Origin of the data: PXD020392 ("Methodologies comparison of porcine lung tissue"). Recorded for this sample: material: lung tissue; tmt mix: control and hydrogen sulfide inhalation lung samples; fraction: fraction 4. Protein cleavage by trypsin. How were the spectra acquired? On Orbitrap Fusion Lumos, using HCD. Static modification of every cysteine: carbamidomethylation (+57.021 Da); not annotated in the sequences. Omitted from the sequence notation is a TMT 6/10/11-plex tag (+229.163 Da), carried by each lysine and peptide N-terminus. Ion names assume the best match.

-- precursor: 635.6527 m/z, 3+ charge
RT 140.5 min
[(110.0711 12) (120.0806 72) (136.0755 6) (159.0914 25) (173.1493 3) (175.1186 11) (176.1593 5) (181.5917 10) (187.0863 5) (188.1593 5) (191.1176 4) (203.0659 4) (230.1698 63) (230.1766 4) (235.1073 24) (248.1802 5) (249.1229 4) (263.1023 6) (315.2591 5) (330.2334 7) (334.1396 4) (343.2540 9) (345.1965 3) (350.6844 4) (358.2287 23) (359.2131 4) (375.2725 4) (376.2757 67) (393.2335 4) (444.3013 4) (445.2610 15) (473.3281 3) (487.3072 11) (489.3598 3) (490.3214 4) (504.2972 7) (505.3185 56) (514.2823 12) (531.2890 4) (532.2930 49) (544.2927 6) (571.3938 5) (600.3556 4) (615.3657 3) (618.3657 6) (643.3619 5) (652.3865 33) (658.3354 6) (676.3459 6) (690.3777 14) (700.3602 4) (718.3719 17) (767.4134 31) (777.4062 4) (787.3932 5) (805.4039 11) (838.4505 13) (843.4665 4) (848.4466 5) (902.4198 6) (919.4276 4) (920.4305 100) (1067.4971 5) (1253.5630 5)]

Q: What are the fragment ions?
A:
m/z 376.2757: y1
m/z 505.3185: y2
m/z 652.3865: y3
m/z 767.4134: y4
m/z 838.4505: y5
m/z 358.2287: b1
m/z 445.2610: b2
m/z 532.2930: b3
m/z 718.3719: b4
m/z 805.4039: b5
m/z 920.4305: b6
m/z 1067.4971: b7
m/z 1253.5630: b9
m/z 487.3072: y2-H2O
m/z 514.2823: b3-H2O
m/z 700.3602: b4-H2O
m/z 787.3932: b5-H2O
m/z 902.4198: b6-H2O
m/z 330.2334: a1
m/z 504.2972: a3
m/z 690.3777: a4
m/z 777.4062: a5
m/z 203.0659: int SD
m/z 235.1073: int DF-CO
m/z 263.1023: int DF
m/z 334.1396: int DFA
m/z 120.0806: immonium F
m/z 159.0914: immonium W
m/z 230.1698: cleaved tag

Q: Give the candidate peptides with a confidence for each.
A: QSSWSDFADFEK [0.99]

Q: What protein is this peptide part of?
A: Polyunsaturated fatty acid 5-lipoxygenase (A0A480QV34), residues 199 to 210 (not unique: other genes encoding it, 2).

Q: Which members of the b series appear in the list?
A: b1, b2, b3, b4, b5, b6, b7 and b9.

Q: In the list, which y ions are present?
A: y1, y2, y3, y4 and y5.